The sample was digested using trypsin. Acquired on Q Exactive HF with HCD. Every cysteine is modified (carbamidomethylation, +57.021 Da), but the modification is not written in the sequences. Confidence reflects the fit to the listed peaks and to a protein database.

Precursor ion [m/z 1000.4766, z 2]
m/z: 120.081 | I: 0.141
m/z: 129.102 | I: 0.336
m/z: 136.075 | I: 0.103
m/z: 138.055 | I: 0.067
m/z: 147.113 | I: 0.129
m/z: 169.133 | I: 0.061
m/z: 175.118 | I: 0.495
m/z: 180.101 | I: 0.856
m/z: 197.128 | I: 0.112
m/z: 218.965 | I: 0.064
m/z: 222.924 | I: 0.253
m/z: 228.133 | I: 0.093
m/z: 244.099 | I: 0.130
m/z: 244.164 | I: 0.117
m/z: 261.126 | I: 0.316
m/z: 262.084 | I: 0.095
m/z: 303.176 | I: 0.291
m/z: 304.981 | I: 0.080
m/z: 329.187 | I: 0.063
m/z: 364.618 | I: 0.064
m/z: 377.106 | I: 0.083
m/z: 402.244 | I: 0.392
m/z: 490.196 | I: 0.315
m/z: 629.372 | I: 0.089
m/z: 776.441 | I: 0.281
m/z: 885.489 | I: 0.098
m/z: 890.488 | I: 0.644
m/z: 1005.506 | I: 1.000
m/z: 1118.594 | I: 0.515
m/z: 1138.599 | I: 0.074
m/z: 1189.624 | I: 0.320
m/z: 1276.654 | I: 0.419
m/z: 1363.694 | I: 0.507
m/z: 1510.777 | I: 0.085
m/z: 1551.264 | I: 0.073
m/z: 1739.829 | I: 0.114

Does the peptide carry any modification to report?
The answer is yes: oxidation on M2 and deamidation on N10.

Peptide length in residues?
17 residues in total.

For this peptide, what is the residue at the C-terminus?
Residue: arginine (R).

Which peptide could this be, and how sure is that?
LM[Oxidation]NDFSSALN[Deamidated]NFQVVQR, 95%

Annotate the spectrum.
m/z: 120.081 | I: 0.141 [imm(F)]
m/z: 129.102 | I: 0.336 [none]
m/z: 136.075 | I: 0.103 [none]
m/z: 138.055 | I: 0.067 [none]
m/z: 147.113 | I: 0.129 [none]
m/z: 169.133 | I: 0.061 [none]
m/z: 175.118 | I: 0.495 [y1]
m/z: 180.101 | I: 0.856 [none]
m/z: 197.128 | I: 0.112 [b2-64]
m/z: 218.965 | I: 0.064 [none]
m/z: 222.924 | I: 0.253 [none]
m/z: 228.133 | I: 0.093 [int. QV]
m/z: 244.099 | I: 0.130 [none]
m/z: 244.164 | I: 0.117 [none]
m/z: 261.126 | I: 0.316 [b2]
m/z: 262.084 | I: 0.095 [int. M[Oxidation]N]
m/z: 303.176 | I: 0.291 [y2]
m/z: 304.981 | I: 0.080 [none]
m/z: 329.187 | I: 0.063 [none]
m/z: 364.618 | I: 0.064 [none]
m/z: 377.106 | I: 0.083 [none]
m/z: 402.244 | I: 0.392 [y3]
m/z: 490.196 | I: 0.315 [b4]
m/z: 629.372 | I: 0.089 [y5]
m/z: 776.441 | I: 0.281 [y6]
m/z: 885.489 | I: 0.098 [none]
m/z: 890.488 | I: 0.644 [y7]
m/z: 1005.506 | I: 1.000 [y8]
m/z: 1118.594 | I: 0.515 [y9]
m/z: 1138.599 | I: 0.074 [none]
m/z: 1189.624 | I: 0.320 [y10]
m/z: 1276.654 | I: 0.419 [y11]
m/z: 1363.694 | I: 0.507 [y12]
m/z: 1510.777 | I: 0.085 [y13]
m/z: 1551.264 | I: 0.073 [none]
m/z: 1739.829 | I: 0.114 [y15]

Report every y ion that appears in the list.
y1, y2, y3, y5, y6, y7, y8, y9, y10, y11, y12, y13 and y15.

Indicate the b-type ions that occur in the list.
b2 and b4.